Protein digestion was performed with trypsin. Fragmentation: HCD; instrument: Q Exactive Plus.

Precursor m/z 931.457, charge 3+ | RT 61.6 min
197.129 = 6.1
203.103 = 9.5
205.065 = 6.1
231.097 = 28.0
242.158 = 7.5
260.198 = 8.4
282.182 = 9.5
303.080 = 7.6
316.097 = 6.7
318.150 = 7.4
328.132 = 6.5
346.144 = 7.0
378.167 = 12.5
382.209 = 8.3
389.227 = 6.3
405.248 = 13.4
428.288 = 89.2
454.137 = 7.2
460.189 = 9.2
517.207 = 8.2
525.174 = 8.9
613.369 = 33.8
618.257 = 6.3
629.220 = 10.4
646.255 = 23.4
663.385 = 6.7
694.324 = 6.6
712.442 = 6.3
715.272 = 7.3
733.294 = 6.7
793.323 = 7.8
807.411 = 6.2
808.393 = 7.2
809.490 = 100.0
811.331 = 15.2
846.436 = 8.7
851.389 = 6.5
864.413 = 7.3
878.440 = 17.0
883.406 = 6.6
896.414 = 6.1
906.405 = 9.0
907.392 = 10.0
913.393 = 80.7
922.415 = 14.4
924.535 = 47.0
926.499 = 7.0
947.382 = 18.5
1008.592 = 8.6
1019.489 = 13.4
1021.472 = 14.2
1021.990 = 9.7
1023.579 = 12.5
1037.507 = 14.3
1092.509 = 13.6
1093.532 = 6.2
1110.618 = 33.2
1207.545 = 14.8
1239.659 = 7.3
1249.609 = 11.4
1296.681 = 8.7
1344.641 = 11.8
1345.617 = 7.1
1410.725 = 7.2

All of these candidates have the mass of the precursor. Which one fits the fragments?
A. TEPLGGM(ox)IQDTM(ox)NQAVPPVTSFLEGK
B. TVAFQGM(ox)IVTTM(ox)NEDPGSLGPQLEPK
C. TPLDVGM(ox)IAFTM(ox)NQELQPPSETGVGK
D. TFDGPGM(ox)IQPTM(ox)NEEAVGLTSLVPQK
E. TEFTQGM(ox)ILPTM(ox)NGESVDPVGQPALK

E, TEFTQGM(ox)ILPTM(ox)NGESVDPVGQPALK.

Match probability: 99%
Labelled peaks:
  809.490 y8
  428.288 y4
  613.369 y6
  1110.618 y11
  231.097 b2
  646.255 PTM(ox)NGE internal
  878.440 y17^2
  811.331 b7
  1037.507 b9
  1019.489 b9-H2O
  405.248 y8^2
  378.167 b3
  1023.579 y10
  907.392 b8-NH3
  203.103 a2
  282.182 PAL internal
  460.189 PTM(ox)N internal
  906.405 b8-H2O
  846.436 y17-CH4SO^2
  1296.681 y13
  260.198 y2
  382.209 PVGQ internal
  517.207 PTM(ox)NG internal
  793.323 b7-H2O
  318.150 GM(ox)I internal
  1239.659 y12
  1410.725 y14
  346.144 PTM(ox) internal
  328.132 PTM(ox)-H2O internal
  712.442 y7
  205.065 GM(ox) internal
  197.129 PV internal